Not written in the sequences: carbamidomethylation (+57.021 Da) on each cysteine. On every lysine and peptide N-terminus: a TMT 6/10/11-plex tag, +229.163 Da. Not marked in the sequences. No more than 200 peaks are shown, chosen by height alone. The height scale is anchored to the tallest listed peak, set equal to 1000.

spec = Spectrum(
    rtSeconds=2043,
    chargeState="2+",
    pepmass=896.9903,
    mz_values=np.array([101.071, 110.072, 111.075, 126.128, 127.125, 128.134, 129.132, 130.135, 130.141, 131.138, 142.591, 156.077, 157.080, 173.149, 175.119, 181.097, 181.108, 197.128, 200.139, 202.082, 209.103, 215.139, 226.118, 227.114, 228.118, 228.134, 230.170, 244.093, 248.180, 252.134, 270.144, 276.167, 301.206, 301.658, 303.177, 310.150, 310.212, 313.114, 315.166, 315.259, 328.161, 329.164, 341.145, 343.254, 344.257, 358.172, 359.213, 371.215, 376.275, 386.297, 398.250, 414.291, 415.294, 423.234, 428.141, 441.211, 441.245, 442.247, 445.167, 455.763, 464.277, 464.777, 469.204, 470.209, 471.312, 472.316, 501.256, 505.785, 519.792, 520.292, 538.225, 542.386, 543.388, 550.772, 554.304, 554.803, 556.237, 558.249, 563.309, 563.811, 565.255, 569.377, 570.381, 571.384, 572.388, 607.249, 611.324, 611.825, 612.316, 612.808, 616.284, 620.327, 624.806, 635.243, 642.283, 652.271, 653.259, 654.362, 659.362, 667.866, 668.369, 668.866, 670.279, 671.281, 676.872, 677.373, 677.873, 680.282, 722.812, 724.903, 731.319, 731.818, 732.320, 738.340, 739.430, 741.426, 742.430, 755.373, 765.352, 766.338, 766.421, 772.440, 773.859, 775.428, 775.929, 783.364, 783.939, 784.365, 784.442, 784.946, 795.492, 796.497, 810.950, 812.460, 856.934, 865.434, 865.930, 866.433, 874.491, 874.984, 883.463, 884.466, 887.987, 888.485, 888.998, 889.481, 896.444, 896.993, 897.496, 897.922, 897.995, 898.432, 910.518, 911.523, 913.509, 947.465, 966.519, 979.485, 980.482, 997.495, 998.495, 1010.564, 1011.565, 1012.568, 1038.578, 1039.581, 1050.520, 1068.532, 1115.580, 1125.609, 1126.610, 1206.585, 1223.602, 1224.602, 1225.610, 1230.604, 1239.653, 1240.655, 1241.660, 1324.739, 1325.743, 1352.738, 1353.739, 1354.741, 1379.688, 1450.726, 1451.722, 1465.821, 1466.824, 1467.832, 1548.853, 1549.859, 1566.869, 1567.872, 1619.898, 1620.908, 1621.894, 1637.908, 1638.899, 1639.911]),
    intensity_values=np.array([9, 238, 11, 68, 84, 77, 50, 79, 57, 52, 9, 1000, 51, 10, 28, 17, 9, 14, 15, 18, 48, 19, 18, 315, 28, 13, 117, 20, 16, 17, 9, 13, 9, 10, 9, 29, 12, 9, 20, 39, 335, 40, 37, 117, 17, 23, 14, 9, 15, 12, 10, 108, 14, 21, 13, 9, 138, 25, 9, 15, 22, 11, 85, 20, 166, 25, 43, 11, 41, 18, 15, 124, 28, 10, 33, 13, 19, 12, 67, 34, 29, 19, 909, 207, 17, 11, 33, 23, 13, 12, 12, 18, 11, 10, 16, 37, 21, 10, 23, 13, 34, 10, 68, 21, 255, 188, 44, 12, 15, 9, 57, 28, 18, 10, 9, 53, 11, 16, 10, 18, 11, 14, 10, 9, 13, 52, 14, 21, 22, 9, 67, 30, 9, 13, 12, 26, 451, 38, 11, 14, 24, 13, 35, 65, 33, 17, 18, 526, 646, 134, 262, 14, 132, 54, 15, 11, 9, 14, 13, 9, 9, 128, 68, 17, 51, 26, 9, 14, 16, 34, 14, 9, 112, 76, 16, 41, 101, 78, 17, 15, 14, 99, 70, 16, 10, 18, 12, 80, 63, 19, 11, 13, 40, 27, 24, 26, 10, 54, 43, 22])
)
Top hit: LAGVPQDQSNIITAH
Reliability: very strong, 99%
Modifications: only the fixed ones
Monoisotopic mass: 1791.9682 Da
Precursor mass error: -1.2 ppm
Matched intensity: 73%
Bond coverage: 13 of 14
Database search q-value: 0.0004
Protein: Acetate kinase (ackA, A0A6P1ZHA9)
Observed mass: 1791.966 Da
Assigned peaks: y1 at 156.08 | b4 at 570.38 | prec^2+ iso1 at 897.50 | prec^2+ at 896.99 | y3 at 328.16 | y2 at 227.11 | prec^2+ iso2 at 898.00 | H immonium at 110.07 | b4 iso1 at 571.38 | b3 at 471.31 | y4 at 441.25 | b7 at 910.52 | a4 at 542.39 | cleaved tag at 230.17 | b1 at 343.25 | y11 at 1223.60 | b2 at 414.29 | b10 at 1239.65 | b11 at 1352.74 | int(PQDQ) at 469.20 | reporter ion at 127.13 | b12 at 1465.82 | reporter ion at 130.14 | b10 iso1 at 1240.66 | reporter ion at 128.13 | y11 iso1 at 1224.60 | b11 iso1 at 1353.74 | reporter ion at 126.13 | int(PQDQSN) at 670.28 | b6 at 795.49 | prec-NH3^2+ at 888.49 | b12 iso1 at 1466.82 | reporter ion at 130.14 | b7 iso1 at 911.52 | b14 at 1637.91 | reporter ion at 131.14 | y1 iso1 at 157.08 | b8 at 1038.58 | reporter ion at 129.13 | y2-H2O at 209.10 | b14 iso1 at 1638.90 | y3 iso1 at 329.16 | b13 at 1566.87 | a1 at 315.26 | int(PQD) at 341.15 | prec-H2O^2+ at 887.99 | y6 at 668.37 | b9 at 1125.61 | b6 iso1 at 796.50 | y3-H2O at 310.15 | y2 iso1 at 228.12 | a4 iso1 at 543.39 | b13 iso1 at 1567.87 | b8 iso1 at 1039.58 | b14-H2O iso1 at 1620.91 | b3 iso1 at 472.32 | y4 iso1 at 442.25 | b14-H2O at 1619.90 | y8 at 883.46 | b14 iso2 at 1639.91 | int(PQDQSN) iso1 at 671.28 | y4-H2O at 423.23 | int(QD) at 244.09 | int(PQDQ) iso1 at 470.21 | int(SNI) at 315.17 | b12 iso2 at 1467.83 | int(IT) at 215.14 | int(PQDQS) at 556.24 | y14 at 1450.73 | int(PQ) at 226.12 | int(SN) at 202.08 | b10 iso2 at 1241.66 | b4 iso2 at 572.39 | b1 iso1 at 344.26 | b11 iso2 at 1354.74 | y11 iso2 at 1225.61 | a11 at 1324.74 | int(NI-CO) at 200.14 | b9 iso1 at 1126.61 | int(VP) at 197.13 | b2 iso1 at 415.29 | a11 iso1 at 1325.74 | int(NI) at 228.13 | y8 iso1 at 884.47 | b13-H2O iso1 at 1549.86 | a2 at 386.30 | y14 iso1 at 1451.72 | b13-H2O at 1548.85 | H immonium iso1 at 111.08 | y13 at 1379.69 | y9 at 998.50 | y11-NH3 at 1206.59 | int(DQSN) at 445.17 | Q immonium at 101.07

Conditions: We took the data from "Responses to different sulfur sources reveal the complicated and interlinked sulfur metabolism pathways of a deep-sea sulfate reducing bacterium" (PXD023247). Sampled organism(s): Oceanidesulfovibrio marinus. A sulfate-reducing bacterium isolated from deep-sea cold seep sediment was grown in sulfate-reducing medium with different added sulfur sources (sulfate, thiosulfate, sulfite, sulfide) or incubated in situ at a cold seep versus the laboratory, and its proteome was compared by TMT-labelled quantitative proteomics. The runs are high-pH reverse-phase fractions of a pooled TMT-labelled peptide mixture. Sample details: run type: fraction series; strain: CS1; material: cells. The proteins underwent trypsin digestion. Mass spectrometer: Q Exactive Plus. Fragmentation method: HCD.